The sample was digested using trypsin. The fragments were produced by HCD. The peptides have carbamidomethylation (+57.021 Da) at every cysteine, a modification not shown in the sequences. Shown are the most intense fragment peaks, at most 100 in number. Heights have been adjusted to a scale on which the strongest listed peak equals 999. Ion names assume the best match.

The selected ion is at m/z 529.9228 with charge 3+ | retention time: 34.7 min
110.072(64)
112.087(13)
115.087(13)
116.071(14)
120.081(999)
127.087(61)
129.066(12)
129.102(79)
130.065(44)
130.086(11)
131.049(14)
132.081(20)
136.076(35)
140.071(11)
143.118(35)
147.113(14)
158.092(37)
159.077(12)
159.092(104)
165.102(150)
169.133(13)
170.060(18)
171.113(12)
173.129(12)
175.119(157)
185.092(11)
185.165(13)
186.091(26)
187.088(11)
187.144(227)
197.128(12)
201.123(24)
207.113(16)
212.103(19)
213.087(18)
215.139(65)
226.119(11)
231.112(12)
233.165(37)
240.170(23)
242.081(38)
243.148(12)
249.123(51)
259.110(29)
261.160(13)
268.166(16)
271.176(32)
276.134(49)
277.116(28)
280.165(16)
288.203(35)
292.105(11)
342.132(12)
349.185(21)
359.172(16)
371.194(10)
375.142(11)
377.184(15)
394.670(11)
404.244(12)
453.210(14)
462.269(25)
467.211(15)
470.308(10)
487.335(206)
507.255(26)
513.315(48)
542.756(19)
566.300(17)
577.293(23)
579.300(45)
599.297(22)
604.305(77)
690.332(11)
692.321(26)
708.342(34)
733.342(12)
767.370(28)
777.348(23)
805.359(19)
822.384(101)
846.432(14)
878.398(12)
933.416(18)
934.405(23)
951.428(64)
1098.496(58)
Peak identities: 110.07 [imm H] | 112.09 [imm R-NH3] | 120.08 [imm F] | 158.09 [y1-NH3] | 175.12 [y1] | 187.14 [internal TL-CO] | 197.13 [internal TL-H2O] | 215.14 [internal TL] | 233.17 [internal LF-CO] | 249.12 [internal FE-CO] | 259.11 [b2-NH3] | 261.16 [internal LF] | 271.18 [y2-NH3] | 276.13 [b2] | 277.12 [internal FE] | 288.20 [y2] | 292.11 [internal N[Ammonia-loss]GH] | 349.19 [a3] | 359.17 [b3-H2O] | 377.18 [b3] | 467.21 [y8-H2O(2+)] | 579.30 [y5] | 690.33 [y6-H2O] | 708.34 [y6] | 805.36 [y7-NH3] | 822.38 [y7] | 933.42 [y8-H2O] | 934.41 [y8-NH3] | 951.43 [y8] | 1098.50 [y9]
Possible peptides:
#1 FQTLFENEN[Ammonia-loss]GHIR: moderate